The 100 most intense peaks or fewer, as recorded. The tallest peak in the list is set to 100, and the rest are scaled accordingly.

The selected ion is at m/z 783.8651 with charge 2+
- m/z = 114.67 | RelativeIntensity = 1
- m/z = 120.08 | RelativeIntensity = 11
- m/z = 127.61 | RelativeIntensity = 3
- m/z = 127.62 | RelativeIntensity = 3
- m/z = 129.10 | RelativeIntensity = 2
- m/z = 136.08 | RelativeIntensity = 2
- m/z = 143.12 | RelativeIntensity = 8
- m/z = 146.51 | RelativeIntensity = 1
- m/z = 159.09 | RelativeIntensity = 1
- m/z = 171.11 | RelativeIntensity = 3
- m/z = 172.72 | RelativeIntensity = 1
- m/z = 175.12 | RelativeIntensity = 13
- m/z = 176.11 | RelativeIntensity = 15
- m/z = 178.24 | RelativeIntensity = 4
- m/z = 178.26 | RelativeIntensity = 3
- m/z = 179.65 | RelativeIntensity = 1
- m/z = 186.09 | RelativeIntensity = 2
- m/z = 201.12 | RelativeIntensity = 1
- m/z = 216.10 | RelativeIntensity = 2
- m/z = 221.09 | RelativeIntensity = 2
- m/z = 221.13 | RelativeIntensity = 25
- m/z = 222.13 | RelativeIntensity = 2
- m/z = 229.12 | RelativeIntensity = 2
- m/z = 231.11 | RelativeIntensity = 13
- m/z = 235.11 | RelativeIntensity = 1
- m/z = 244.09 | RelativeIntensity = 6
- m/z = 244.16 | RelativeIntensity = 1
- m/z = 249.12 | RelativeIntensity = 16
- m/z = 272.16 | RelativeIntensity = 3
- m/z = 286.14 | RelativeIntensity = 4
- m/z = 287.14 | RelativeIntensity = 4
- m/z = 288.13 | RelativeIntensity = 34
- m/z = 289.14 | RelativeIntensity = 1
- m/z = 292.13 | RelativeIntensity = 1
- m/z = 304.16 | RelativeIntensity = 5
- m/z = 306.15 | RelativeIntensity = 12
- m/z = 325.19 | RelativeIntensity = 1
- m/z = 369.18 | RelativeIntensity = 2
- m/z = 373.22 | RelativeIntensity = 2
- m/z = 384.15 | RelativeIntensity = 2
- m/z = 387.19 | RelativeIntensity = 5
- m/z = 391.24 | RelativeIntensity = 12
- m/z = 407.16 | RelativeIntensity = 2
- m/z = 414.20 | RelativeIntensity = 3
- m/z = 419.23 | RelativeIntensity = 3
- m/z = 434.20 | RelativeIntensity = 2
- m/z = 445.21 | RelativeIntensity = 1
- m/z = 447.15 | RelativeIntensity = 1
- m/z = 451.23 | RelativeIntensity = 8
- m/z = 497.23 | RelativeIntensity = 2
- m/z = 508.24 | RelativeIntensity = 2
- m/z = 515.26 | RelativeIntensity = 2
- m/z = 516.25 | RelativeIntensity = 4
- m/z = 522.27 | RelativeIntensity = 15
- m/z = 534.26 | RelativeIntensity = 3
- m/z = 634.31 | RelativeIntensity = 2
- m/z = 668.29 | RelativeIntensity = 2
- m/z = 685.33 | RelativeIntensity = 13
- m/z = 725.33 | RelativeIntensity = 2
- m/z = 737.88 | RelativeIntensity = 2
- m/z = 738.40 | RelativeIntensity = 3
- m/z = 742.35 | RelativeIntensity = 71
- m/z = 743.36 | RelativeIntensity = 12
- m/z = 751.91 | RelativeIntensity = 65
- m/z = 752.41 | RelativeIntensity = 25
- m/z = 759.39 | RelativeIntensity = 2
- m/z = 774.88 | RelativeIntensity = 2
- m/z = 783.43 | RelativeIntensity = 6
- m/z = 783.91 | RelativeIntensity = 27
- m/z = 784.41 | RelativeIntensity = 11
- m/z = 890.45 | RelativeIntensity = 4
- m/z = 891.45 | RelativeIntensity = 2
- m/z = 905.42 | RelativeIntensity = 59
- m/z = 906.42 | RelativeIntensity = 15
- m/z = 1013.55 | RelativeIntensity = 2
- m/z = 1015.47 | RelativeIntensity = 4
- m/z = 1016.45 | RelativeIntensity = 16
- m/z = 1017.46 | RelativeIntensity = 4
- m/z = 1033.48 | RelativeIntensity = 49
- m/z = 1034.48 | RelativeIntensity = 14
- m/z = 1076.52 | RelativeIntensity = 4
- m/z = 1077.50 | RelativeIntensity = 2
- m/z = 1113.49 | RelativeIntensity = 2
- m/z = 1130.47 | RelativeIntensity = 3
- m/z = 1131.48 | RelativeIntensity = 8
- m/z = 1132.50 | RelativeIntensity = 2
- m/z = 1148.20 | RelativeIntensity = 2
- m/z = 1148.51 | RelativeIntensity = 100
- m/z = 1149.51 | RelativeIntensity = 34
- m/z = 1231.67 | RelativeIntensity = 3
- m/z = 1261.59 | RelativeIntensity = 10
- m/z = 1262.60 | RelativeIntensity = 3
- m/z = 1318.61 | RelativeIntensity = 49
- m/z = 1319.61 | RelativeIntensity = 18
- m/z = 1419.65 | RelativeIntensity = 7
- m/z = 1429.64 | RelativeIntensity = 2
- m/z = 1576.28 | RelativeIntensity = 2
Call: FTGIDQYGYAFER (99%)
PTMs: none | Theoretical neutral mass: 1565.7151 Da | Precursor error: +0.4 ppm | Share of listed intensity explained: 76% | From protein: C-type LECtin (hrg-11.3, G5ECR0) | Residues: 1388-1400 | Taxon: Caenorhabditis elegans | Neutral mass: 1565.716 Da
Interpreted peaks:
120.08: imm. F
136.08: imm. Y
143.12: GI-CO internal
171.11: GI internal
175.12: y1
201.12: ID-CO internal
216.10: DQ-CO internal
221.09: YG internal
221.13: a2
222.13: a2 iso1
229.12: ID internal
231.11: b2-H2O
244.09: DQ internal
249.12: b2
272.16: TGI internal
286.14: GID internal
287.14: y2-NH3
288.13: b3-H2O
289.14: b3-H2O iso1
292.13: QY internal
304.16: y2
306.15: b3
384.15: YGY internal
387.19: TGID internal
391.24: a4
407.16: DQY internal
414.20: GIDQ internal
419.23: b4
434.20: y3-NH3
451.23: y3
508.24: y8-H2O²⁺
516.25: b5-H2O
522.27: y4
534.26: b5
685.33: y5
725.33: y6-NH3
742.35: y6
743.36: y6 iso1
905.42: y7
906.42: y7 iso1
1015.47: y8-H2O
1016.45: y8-NH3
1017.46: y8-NH3 iso1
1033.48: y8
1034.48: y8 iso1
1131.48: y9-NH3
1148.51: y9
1149.51: y9 iso1
1261.59: y10
1262.60: y10 iso1
1318.61: y11
1319.61: y11 iso1
1419.65: y12

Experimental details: This one is from Caenorhabditis elegans. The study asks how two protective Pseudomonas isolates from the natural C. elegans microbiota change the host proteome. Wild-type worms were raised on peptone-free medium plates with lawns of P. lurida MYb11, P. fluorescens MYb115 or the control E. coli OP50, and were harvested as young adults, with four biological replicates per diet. Recorded for this sample: material: whole body; genotype: wild type; treatment: Pseudomonas lurida MYb11; time: 12 h post L4 (young adult); medium: peptone-free medium plates. Enzymatic digestion was performed using trypsin. Tandem mass spectra were obtained on Orbitrap Fusion Lumos by means of HCD fragmentation.